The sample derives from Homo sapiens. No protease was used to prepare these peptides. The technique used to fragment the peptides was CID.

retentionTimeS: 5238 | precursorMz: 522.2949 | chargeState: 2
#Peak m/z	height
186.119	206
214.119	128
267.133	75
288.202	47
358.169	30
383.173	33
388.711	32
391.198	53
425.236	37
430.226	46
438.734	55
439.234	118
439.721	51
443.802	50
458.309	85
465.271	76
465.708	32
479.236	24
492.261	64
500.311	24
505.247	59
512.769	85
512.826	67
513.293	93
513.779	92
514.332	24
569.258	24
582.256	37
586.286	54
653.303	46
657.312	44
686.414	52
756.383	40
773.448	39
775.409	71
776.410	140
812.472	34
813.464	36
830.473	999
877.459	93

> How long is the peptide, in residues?
A total of 10 residues.

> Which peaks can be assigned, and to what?
288.20 (y2 +LR); 458.31 (y4 +AV); 686.41 (y6 +DI); 773.45 (y7 +S); 830.47 (y8 +G); 465.27 (y9 2+ +V); 214.12 (b2 +NV); 358.17 (b4 +GS); 586.29 (b6 +DI); 657.31 (b7 +A); 756.38 (b8 +V); 812.47 (y8-H2O); 569.26 (b6-NH3); 186.12 (a2); 513.29 (precursor-H2O 2+); 513.78 (precursor-NH3 2+)

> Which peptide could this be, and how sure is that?
NVGSDIAVLR 99%

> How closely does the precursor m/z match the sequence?
Against the calculated m/z of 522.2958, the error is -1.8 ppm.

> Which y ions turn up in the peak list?
y2, y4, y6, y7, y8 and y9.

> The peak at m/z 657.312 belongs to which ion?
The signal at m/z 657.312 is annotated b7: the first 7 residues (NVGSDIA), charge 1+.

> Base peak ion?
The ion at m/z 830.473 is y8, corresponding to the last 8 residues (GSDIAVLR), charge 1+.